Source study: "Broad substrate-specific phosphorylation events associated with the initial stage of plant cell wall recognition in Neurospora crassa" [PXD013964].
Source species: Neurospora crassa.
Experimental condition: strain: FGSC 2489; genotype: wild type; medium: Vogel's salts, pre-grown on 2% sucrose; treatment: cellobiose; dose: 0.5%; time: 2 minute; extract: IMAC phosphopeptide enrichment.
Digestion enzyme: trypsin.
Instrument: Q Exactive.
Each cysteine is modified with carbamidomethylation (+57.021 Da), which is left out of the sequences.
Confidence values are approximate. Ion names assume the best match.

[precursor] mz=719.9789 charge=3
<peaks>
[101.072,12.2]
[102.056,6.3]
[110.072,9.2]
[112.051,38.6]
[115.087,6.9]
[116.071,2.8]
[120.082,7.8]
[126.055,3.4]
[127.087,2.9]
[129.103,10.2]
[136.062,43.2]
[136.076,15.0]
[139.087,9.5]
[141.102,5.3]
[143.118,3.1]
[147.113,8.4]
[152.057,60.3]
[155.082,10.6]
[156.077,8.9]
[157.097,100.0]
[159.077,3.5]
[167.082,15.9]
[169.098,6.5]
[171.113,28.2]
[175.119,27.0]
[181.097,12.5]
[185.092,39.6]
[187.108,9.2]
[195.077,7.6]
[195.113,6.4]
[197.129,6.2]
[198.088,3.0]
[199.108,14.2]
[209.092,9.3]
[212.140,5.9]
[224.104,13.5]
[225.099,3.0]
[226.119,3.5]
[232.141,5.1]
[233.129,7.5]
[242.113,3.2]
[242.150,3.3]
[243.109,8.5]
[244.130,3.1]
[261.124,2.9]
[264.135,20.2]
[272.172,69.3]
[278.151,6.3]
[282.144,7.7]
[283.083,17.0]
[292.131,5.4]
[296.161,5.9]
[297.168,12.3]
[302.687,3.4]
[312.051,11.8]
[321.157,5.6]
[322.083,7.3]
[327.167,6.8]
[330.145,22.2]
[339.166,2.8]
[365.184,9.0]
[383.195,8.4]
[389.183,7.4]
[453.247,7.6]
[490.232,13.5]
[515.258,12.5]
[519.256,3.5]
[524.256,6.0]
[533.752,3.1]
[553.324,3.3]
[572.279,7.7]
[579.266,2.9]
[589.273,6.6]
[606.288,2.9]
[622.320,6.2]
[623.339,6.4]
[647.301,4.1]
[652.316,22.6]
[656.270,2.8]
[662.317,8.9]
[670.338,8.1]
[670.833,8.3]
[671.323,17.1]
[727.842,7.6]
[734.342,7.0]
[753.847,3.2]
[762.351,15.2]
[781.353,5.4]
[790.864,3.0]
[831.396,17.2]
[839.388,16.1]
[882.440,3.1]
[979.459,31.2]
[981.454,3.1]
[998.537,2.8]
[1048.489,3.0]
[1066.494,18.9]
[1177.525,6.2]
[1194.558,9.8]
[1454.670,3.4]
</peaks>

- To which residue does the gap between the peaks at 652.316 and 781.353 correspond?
  Here the gap is 129.037, a match for glutamate (E) with its residue mass of 129.043.

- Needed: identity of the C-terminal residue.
  R, that is, arginine.

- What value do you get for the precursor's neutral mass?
  (m/z − 1.00728) × 3 = 2156.915 Da.

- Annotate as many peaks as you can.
  y1 +R 175.119, y2 +P 272.172, y4 +NE 515.258, y5 +H 652.316, y6 +E 781.353, y8 +PT 979.459, y8 2+ 490.232, y9 +S 1066.494, y9 2+ 533.752, y10 +Q 1194.558, y12 +PY 1454.670, y12 2+ 727.842, b2 +SP 185.092, b3 +P 282.144, b4 +T 383.195, y9-H2O 1048.489, y10-NH3 1177.525, y10-NH3 2+ 589.273, y13-H3PO4 2+ 762.351, y14-H3PO4 2+ 790.864, y15-H3PO4 2+ 839.388, b2-H2O 167.082, b3-H2O 264.135, b4-H2O 365.184, b6-H2O 519.256, b7-H3PO4 606.288, a2 157.097, int PG-CO 127.087, int PG 155.082, int PT-CO 171.113, int PT-H2O 181.097, int PP 195.113, int PT 199.108, int PY-CO 233.129, int PY 261.124, int PPT-H2O 278.151, int YQ 292.131, int PPT 296.161, int PGS(+79.97) 322.083, int PYQ 389.183, imm Q 101.072, imm E 102.056, imm H 110.072, imm Y 136.076

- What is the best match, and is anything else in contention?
    SPPTPGS(+79.97)PYQSPTEHNEPR (99%)

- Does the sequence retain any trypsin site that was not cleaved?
  Missed sites: 0.

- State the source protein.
  Glucan synthesis regulatory protein (cot-2, P38678), residues 393 to 411.